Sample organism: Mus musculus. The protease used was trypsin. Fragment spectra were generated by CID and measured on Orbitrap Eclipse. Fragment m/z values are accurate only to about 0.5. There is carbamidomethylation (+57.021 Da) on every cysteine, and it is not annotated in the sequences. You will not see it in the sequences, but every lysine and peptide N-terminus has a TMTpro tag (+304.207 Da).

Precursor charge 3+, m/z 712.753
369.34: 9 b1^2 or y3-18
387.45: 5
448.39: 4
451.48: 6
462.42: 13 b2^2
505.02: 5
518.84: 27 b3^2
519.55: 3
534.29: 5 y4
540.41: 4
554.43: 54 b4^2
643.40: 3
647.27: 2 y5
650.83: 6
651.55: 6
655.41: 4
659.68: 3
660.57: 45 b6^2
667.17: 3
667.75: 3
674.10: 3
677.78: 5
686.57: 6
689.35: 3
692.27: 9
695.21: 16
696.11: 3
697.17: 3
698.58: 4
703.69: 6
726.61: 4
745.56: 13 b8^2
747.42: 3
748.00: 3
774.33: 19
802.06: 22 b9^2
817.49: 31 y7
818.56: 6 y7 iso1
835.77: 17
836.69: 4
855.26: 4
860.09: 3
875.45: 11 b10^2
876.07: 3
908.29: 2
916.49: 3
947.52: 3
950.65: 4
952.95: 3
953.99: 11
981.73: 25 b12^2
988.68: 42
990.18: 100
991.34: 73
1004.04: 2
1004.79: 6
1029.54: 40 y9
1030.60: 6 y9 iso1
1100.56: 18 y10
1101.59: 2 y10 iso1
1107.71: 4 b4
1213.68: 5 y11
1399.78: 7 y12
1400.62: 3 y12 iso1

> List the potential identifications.
KWLAPDGLIFPDR
Match probability: 99%

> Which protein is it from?
Protein arginine N-methyltransferase 1 (Prmt1, Q9JIF0), residues 183 to 195.

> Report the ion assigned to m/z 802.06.
The peak at m/z 802.06 belongs to b9^2, i.e. the first 9 residues (KWLAPDGLI), charge 2+.

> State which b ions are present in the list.
b2, b3, b4, b6, b8, b9, b10 and b12.

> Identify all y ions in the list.
y4, y5, y7, y9, y10, y11 and y12.